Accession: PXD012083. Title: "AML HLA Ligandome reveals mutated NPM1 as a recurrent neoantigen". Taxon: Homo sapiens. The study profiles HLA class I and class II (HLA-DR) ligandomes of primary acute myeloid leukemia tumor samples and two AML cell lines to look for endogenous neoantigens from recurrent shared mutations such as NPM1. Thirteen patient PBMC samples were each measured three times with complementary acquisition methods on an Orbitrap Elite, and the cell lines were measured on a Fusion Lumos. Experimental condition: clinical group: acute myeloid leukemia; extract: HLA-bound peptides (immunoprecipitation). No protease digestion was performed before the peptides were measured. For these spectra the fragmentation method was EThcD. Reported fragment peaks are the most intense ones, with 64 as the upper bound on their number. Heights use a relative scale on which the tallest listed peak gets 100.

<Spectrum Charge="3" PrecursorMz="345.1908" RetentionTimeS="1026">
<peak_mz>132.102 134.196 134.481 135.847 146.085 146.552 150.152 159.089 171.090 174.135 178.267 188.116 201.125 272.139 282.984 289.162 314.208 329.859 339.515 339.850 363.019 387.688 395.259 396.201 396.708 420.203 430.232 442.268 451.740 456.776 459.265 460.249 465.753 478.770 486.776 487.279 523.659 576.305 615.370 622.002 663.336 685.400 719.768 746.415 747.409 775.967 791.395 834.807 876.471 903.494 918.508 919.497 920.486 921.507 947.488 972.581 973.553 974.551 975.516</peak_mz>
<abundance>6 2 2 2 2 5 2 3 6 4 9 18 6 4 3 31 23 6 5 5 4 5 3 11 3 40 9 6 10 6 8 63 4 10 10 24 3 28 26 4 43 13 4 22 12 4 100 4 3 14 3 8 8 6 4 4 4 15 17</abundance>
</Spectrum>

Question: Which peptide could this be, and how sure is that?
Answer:
1. DRMRSQKL [98%]

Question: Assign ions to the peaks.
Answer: 132.102: y1+ | 272.139: b2+ | 289.162: c2+ | 339.515: precursor-NH3+++ | 339.850: precursor-NH3+++ iso1 | 387.688: b6++ | 396.201: c6++ | 420.203: c3+ | 451.740: b7++ | 459.265: z4+ | 460.249: c7++ | 576.305: c4+ | 615.370: z5+ | 663.336: c5+ | 746.415: z6+ | 791.395: c6+ | 919.497: c7+

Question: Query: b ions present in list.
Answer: b2, b6 and b7.

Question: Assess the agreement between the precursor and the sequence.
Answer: The expected m/z is 345.1906, making the error +0.7 ppm.